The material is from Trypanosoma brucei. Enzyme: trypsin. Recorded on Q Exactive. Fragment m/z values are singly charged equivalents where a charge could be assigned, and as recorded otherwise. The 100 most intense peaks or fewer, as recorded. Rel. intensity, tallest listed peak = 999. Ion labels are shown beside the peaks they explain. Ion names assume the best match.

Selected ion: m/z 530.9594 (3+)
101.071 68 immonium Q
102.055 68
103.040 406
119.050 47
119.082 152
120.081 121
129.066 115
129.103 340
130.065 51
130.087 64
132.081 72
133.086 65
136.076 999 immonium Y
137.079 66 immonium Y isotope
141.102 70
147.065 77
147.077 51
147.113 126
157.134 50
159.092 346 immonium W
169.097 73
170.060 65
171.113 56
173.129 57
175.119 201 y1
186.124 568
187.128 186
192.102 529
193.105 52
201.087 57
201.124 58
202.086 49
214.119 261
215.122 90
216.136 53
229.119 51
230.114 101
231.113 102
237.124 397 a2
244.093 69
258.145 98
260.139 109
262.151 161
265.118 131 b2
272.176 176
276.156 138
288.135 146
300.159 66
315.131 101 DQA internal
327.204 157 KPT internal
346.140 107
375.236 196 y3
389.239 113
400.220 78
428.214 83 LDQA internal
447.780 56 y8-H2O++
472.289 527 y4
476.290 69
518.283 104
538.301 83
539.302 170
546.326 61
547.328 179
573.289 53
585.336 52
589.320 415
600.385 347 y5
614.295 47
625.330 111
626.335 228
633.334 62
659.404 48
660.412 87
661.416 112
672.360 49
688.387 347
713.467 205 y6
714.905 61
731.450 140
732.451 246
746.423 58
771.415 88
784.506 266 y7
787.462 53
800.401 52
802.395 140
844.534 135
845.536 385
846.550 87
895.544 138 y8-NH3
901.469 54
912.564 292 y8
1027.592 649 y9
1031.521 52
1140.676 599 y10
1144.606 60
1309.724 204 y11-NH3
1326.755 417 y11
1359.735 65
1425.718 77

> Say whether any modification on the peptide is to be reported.
No, there is none to report.

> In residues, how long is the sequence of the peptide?
The peptide is 13 residues long.

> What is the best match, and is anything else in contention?
YTWLDQAIKPTVR
How sure: very high

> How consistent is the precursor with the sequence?
From the calculated m/z, 530.9595, an error of -0.1 ppm follows.